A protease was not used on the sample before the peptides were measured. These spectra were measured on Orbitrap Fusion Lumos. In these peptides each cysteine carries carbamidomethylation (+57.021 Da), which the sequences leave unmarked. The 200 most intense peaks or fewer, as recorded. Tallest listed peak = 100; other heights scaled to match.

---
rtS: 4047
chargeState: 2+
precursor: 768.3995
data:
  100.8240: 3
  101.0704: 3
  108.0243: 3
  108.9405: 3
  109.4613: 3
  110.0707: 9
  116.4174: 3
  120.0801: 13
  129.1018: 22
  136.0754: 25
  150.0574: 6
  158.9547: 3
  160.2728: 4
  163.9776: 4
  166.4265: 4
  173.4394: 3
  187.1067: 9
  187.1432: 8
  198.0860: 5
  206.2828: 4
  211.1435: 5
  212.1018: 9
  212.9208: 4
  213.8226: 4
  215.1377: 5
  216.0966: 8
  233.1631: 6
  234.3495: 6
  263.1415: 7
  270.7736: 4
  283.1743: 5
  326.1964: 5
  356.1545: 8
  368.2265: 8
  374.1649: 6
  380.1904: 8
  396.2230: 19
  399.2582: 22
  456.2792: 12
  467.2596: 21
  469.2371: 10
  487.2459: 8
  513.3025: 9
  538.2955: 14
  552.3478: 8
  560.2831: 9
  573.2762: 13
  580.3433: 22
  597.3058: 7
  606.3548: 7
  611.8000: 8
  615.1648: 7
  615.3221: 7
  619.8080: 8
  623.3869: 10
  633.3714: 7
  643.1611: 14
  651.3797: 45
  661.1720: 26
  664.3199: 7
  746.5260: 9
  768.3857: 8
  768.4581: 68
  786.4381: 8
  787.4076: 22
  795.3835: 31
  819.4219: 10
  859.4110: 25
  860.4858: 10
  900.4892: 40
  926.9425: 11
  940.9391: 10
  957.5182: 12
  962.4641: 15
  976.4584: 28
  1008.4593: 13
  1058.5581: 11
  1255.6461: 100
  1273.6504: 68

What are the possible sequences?
NPGKYNILGTNTIM 99%

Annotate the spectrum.
b12-H2O = 1255.6461 | b12 = 1273.6504 | b8 = 900.4892 | Y immonium = 136.0754 | b7 = 787.4076 | b9 = 957.5182 | b10 = 1058.5581 | b5 = 560.2831 | b2 = 212.1018 | b4-NH3 = 380.1904 | y2 = 263.1415 | y1 = 150.0574 | int. GTNT = 374.1649 | int. PGK = 283.1743

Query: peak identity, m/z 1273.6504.
The ion b12 gives the peak at m/z 1273.6504; it corresponds to the first 12 residues (NPGKYNILGTNT), charge 1+.

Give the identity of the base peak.
At m/z 1255.6461 the ion is b12-H2O, which denotes the first 12 residues (NPGKYNILGTNT), charge 1+ after loss of water.

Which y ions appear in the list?
y1 and y2.